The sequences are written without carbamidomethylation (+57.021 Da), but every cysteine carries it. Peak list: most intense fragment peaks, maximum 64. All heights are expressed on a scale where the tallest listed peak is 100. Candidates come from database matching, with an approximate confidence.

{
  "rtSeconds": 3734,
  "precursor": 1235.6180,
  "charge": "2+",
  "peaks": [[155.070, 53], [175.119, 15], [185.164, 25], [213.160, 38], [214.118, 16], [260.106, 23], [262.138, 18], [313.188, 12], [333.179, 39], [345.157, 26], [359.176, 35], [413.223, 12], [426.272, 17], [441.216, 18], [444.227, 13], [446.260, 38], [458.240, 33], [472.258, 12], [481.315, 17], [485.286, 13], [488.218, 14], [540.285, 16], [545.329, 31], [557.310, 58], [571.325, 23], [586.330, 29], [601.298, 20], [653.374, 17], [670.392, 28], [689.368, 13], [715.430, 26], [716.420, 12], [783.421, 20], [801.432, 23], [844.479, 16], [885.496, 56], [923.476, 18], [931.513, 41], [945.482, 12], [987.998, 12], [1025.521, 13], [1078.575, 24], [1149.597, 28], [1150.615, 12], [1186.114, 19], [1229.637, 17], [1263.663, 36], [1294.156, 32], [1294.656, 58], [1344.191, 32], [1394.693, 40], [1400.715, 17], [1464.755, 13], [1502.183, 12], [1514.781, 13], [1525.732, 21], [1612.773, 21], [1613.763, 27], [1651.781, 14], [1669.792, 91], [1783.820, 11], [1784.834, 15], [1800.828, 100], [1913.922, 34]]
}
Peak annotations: a_2 = 185.164; b_2 = 213.160; VN internal = 214.118; y_2 = 262.138; VVN internal = 313.188; y_3 = 333.179; VNM internal = 345.157; NMI internal = 359.176; b_4 = 426.272; VVNM internal = 444.227; y_4 = 446.260; VNMI internal = 458.240; b_5-17 = 540.285; y_5 = 545.329; b_5 = 557.310; b_6-17 = 653.374; b_6 = 670.392; y_7 = 715.430; b_7-18 = 783.421; b_7 = 801.432; y_8 = 844.479; y_9 = 931.513; b_9 = 945.482; y_10 = 1078.575; y_11 = 1149.597; y_12 = 1263.663; y_13 = 1394.693; y_14 = 1525.732; y_15 = 1612.773; y_15 iso1 = 1613.763; y_16-18 = 1651.781; y_16 = 1669.792; y_17-17 = 1783.820; y_17-17 iso1 = 1784.834; y_17 = 1800.828; y_18 = 1913.922
Potential peptides: {"LVVNMIMGSMMNAFSEGIVLADK": "99%"}
Chemical formula: C107H180N26O32S4
Monoisotopic mass: 2469.2140 Da
Precursor mass error: +3.0 ppm
Intensity explained: 64%
Bond coverage: 18 of 22
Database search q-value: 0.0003
Protein match: Glyoxylate/succinic semialdehyde reductase 1 (LOC107795700, A0A1S4AB88)
Location: 172-194
Observed mass: 2469.221 Da
Residues whose order the peaks leave open: L1-V2, V3-N4, G17-I18, D22-K23

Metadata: Organism(s): Nicotiana benthamiana. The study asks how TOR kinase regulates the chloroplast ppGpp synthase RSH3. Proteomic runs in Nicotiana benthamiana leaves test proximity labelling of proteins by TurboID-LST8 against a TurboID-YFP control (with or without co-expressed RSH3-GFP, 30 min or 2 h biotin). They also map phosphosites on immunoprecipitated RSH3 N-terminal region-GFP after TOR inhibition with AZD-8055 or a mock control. The sample: material: leaf; treatment: vehicle (DMSO). enzyme=trypsin. Acquired on Q Exactive with HCD.